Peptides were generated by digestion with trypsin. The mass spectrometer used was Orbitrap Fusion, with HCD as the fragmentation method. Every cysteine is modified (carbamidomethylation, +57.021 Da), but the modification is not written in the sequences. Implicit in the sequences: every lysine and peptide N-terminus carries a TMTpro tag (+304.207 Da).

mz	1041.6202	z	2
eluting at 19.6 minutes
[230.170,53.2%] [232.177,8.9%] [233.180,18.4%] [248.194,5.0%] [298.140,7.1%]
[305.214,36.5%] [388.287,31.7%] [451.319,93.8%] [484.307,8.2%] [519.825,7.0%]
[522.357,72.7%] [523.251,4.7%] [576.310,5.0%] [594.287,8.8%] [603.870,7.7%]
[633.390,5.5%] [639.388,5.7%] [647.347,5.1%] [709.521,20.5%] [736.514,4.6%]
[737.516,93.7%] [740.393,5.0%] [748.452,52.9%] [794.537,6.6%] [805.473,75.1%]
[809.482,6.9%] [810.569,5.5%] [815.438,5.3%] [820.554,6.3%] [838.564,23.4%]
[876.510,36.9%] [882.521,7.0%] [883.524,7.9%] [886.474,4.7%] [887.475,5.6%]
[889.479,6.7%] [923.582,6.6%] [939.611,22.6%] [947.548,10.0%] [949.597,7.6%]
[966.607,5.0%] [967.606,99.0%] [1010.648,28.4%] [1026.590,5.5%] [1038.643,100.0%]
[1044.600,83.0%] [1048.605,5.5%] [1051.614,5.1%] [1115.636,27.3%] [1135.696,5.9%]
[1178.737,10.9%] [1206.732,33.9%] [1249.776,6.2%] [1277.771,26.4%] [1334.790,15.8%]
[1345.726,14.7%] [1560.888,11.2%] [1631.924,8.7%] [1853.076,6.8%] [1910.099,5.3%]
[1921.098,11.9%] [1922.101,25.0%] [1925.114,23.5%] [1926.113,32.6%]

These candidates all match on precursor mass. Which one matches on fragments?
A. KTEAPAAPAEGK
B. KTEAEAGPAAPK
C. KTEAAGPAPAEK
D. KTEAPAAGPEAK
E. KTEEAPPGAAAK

D, which is KTEAPAAGPEAK.

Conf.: very high
Fragment annotation: 298.140 internal-EAP | 305.214 intact tag | 451.319 y1 | 522.357 y2 | 523.251 internal-PAAGPE | 603.870 b6^2 | 633.390 y3-H2O | 639.388 b7^2 | 709.521 a1 | 737.516 b1 | 748.452 y4 | 805.473 y5 | 810.569 a2 | 820.554 b2-H2O | 838.564 b2 | 876.510 y6 | 939.611 a3 | 947.548 y7 | 949.597 b3-H2O | 967.606 b3 | 1010.648 a4 | 1026.590 y8-H2O | 1038.643 b4 | 1044.600 y8 | 1115.636 y9 | 1135.696 b5 | 1178.737 a6 | 1206.732 b6 | 1249.776 a7 | 1277.771 b7 | 1334.790 b8 | 1345.726 y11 | 1560.888 b10 | 1631.924 b11